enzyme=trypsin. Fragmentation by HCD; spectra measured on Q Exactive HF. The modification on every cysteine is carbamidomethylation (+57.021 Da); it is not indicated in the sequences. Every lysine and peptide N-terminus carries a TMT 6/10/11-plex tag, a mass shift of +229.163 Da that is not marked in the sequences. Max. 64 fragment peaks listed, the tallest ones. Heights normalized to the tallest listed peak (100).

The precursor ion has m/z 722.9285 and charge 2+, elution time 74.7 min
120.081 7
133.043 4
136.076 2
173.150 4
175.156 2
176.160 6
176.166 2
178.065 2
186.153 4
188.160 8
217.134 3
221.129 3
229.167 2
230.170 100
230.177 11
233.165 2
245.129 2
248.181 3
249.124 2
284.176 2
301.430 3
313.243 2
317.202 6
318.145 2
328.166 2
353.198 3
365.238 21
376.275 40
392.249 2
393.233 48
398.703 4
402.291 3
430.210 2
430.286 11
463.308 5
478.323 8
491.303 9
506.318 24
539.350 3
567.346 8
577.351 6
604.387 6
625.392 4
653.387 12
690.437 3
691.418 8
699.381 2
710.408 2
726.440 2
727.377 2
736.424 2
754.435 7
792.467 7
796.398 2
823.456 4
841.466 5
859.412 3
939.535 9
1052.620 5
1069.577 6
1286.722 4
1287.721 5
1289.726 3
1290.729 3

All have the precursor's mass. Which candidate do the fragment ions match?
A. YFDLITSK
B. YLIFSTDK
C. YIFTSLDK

C
The number of matched b and y ions is 5 for A, 7 for B and 13 for C.

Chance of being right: 99%
Annotation:
y1 376.28
y2 491.30
y3 604.39
y4 691.42
y5 792.47
y6 939.54
y7 1052.62
b1 393.23
b2 506.32
b3 653.39
b4 754.44
b5 841.47
b7 1069.58
b4-H2O 736.42
b5-H2O 823.46
a1 365.24
a2 478.32
a3 625.39
a4 726.44
internal FT-CO 221.13
internal FT 249.12
imm. F 120.08
imm. Y 136.08
cleaved tag 230.17